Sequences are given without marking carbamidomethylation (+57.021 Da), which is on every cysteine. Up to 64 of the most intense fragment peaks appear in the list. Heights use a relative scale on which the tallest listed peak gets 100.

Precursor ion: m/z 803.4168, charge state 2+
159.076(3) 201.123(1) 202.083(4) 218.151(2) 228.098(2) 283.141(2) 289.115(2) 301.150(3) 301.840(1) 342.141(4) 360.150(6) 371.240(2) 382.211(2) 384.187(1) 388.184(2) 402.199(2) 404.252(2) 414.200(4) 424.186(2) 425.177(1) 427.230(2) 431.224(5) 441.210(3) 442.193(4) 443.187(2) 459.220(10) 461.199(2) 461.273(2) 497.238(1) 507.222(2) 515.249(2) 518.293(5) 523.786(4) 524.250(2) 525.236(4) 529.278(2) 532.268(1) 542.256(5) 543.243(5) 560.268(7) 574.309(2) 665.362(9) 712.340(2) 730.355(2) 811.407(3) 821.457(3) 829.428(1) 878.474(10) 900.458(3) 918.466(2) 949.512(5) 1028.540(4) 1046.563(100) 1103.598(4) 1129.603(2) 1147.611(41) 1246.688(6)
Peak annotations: 218.15 (y2), 404.25 (y4), 461.27 (y5), 518.29 (y6), 665.36 (y7), 821.46 (y9), 878.47 (y10), 949.51 (y11), 1046.56 (y12), 523.79 (y12 2+), 1147.61 (y13), 574.31 (y13 2+), 1246.69 (y14), 159.08 (b2), 360.15 (b4), 459.22 (b5), 560.27 (b6), 201.12 (y2-NH3), 431.22 (y10-NH3 2+), 1129.60 (y13-H2O), 228.10 (b3-H2O), 342.14 (b4-H2O), 441.21 (b5-H2O), 442.19 (b5-NH3), 542.26 (b6-H2O), 543.24 (b6-NH3), 202.08 (int SN), 283.14 (int PAGG), 289.12 (int SSN), 301.15 (int SNV), 382.21 (int PAGGV), 388.18 (int SSNV), 402.20 (int SNVT), 529.28 (int PAGGVF)
ID: ASSNVTPAGGVFGGSVAK
How sure: high
Competing matches: none
Chemical formula: C69H112N20O24
Error: +2.0 ppm
Bonds covered: 12 of 17
Precursor neutral mass: 1604.819 Da
Cleavage: one end was not made by the enzyme

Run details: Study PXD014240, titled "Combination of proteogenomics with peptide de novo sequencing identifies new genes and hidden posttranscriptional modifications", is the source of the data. The specimen is from Sordaria macrospora. Conditions of this sample: strain: R19027 (wild type); genotype: wild type; genome: PRJNA391581; material: mycelium; time: 7 days; medium: BMM liquid medium; method: trypsin digestion, pH 8. Digestion enzyme: trypsin.